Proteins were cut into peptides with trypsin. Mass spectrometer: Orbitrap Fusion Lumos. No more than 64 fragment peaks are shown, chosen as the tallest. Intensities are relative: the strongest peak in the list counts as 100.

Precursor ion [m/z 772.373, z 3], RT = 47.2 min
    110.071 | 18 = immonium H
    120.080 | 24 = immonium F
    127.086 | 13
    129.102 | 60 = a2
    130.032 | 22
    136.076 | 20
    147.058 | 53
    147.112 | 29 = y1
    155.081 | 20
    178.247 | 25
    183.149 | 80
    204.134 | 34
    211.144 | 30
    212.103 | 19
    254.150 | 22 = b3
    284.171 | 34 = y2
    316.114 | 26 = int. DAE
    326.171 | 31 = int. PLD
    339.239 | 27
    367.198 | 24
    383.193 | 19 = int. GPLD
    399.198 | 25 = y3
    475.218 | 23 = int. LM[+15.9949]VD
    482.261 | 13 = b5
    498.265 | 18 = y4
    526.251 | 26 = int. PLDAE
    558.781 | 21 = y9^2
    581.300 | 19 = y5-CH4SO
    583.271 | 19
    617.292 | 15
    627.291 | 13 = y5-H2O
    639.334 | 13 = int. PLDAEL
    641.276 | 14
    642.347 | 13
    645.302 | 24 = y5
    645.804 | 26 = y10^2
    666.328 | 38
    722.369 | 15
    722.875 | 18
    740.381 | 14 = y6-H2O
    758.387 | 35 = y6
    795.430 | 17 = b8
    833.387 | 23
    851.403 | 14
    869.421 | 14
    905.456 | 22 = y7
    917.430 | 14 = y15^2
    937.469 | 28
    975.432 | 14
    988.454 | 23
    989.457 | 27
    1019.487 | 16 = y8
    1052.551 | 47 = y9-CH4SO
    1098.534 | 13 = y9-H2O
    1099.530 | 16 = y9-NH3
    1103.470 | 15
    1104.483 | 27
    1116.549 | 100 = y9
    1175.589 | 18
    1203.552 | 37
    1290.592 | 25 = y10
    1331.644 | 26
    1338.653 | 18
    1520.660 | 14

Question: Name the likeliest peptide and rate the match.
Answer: VGPLDAELTEC[+71.0371]PNFLM[+15.9949]VDHK
Confidence: 90%
Alternatives: none in contention

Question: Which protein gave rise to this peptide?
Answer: Uncharacterized protein (CUB97_09355, A0A2M8MBF3), residues 265 to 284.

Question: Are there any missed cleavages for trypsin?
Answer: Zero.